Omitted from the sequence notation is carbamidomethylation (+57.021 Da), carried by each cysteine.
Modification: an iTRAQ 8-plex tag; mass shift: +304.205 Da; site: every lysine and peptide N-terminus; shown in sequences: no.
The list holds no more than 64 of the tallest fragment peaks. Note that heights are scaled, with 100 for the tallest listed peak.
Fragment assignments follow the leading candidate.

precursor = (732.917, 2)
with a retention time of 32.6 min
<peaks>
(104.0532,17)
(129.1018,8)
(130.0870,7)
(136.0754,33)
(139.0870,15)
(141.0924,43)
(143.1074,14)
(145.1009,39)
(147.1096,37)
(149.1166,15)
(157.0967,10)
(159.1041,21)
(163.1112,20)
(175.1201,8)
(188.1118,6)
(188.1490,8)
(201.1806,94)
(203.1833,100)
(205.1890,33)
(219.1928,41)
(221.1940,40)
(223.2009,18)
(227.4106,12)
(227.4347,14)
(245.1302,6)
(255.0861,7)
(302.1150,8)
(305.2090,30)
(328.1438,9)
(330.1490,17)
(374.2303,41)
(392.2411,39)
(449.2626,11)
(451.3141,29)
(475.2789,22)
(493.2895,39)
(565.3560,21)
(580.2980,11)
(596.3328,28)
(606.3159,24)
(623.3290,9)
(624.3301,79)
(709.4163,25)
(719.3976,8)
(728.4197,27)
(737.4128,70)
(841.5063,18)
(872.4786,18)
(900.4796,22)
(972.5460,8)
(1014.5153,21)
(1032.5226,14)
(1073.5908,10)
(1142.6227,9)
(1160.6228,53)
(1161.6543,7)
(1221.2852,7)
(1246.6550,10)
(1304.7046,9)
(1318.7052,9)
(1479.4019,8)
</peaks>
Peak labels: 451.3141 is y1 +K, 565.3560 is y2 +N, 728.4197 is y3 +Y, 841.5063 is y4 +L, 972.5460 is y5 +M, 1073.5908 is y6 +T, 392.2411 is b1 +S, 493.2895 is b2 +T, 624.3301 is b3 +M, 737.4128 is b4 +L, 900.4796 is b5 +Y, 1014.5153 is b6 +N, 475.2789 is b2-H2O, 606.3159 is b3-H2O, 719.3976 is b4-H2O, 596.3328 is a3, 709.4163 is a4, 872.4786 is a5, 104.0532 is M immonium, 136.0754 is Y immonium, 305.2090 is whole tag
Rank 1: STMLYNK
How sure: confident, 99%
PTMs: only the fixed ones | Theoretical neutral mass: 1463.8268 Da | Share of listed intensity explained: 41% | Cleavages seen: 6 of 6 | Neutral mass: 1463.819 Da

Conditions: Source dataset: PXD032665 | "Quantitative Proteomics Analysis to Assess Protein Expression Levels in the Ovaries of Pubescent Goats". Organism: Capra hircus. Conditions of this sample: strain: Anhui white goat; material: ovary; itraq mix: prepubertal and pubertal ovaries. Proteolysis: trypsin. Source instrument: Q Exactive HF.